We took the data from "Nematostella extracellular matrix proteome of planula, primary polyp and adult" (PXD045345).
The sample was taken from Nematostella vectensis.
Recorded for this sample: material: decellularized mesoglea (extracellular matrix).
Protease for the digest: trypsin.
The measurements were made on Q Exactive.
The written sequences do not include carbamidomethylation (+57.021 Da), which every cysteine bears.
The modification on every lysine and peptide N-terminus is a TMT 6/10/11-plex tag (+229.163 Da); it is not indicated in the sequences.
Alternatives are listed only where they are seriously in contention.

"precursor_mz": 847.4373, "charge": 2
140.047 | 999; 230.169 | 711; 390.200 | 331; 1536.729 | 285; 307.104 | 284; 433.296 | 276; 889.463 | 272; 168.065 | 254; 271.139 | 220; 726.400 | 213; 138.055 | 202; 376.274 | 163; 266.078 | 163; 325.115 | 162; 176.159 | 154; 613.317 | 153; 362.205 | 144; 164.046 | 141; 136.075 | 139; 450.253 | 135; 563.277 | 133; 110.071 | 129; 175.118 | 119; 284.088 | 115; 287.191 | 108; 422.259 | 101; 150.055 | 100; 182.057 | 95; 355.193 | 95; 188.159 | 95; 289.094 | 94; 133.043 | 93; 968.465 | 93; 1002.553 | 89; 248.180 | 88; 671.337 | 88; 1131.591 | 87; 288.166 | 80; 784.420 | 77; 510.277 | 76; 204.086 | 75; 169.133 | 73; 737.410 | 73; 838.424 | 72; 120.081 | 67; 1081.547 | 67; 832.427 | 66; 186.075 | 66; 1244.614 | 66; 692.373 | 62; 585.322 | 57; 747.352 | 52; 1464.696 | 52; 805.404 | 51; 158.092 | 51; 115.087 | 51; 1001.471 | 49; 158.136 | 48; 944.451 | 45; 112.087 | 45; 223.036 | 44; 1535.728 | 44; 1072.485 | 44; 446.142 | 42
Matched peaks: 175.12: y1, 288.17: y2, 563.28: y5, 805.40: y7, 968.47: y8, 1081.55: y9, 1244.61: y10, 287.19: b1, 450.25: b2, 613.32: b3, 726.40: b4, 889.46: b5, 1002.55: b6, 1131.59: b7, 158.09: y1-NH3, 271.14: y2-NH3, 422.26: a2, 585.32: a3, 838.42: precursor-H2O 2+, 112.09: R-NH3 immonium, 136.08: Y immonium, 230.17: whole tag
Putative peptide: GYYLYIETSSP[Oxidation]R
Match probability: 0.45
Alternative assignments: GYYIYIETSSP[Oxidation]R, probability 0.45
These differ only by I and L, which have the same mass.
Precursor neutral mass: 1692.860 Da